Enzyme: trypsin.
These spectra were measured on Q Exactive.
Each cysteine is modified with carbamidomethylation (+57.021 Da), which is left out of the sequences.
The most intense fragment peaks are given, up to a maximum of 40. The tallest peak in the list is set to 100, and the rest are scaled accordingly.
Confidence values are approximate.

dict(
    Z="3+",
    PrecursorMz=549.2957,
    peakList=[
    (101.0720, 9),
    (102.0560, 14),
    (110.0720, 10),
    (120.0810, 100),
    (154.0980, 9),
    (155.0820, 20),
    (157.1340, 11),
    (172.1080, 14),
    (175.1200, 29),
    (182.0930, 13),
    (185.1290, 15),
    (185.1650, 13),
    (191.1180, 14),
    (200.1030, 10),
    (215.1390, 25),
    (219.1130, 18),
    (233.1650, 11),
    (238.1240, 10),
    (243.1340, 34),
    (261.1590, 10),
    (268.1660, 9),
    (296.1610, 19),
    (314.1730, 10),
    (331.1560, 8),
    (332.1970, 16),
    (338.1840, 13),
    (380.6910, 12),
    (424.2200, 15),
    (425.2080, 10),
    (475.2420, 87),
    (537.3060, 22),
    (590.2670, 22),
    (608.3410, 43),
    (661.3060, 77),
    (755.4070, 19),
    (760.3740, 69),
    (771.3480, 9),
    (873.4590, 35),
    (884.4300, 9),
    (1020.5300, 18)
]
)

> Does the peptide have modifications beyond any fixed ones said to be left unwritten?
None.

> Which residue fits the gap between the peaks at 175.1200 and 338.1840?
Spacing 163.0640 -> tyrosine (Y), residue mass 163.0633.

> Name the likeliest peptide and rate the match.
QALELAFLVADHYR
Estimated probability: 99%

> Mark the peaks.
101.0720 = a1+; 102.0560 = immonium E; 110.0720 = immonium H; 120.0810 = immonium F; 157.1340 = int. AL-CO; 172.1080 = a2+; 175.1200 = y1+; 182.0930 = b2-H2O+; 185.1290 = int. AL; 191.1180 = int. AF-CO; 200.1030 = b2+; 215.1390 = int. LE-CO; 219.1130 = int. AF; 233.1650 = int. FL-CO; 238.1240 = y3++; 243.1340 = int. LE; 261.1590 = int. FL; 296.1610 = b3-NH3+; 314.1730 = int. ALE; 331.1560 = y5++; 332.1970 = int. LAF; 338.1840 = y2+; 380.6910 = y6++; 424.2200 = b4-H2O+; 425.2080 = b4-NH3+; 475.2420 = y3+; 537.3060 = b5-H2O+; 590.2670 = y4+; 608.3410 = b6-H2O+; 661.3060 = y5+; 755.4070 = b7-H2O+; 760.3740 = y6+; 873.4590 = y7+; 1020.5300 = y8+

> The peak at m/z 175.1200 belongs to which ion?
For m/z 175.1200, the assignment is y1+: the last residue (R), charge 1+.

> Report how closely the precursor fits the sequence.
Calc. m/z 549.2947, error +1.7 ppm.

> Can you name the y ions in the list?
y1, y2, y3, y4, y5, y6, y7 and y8.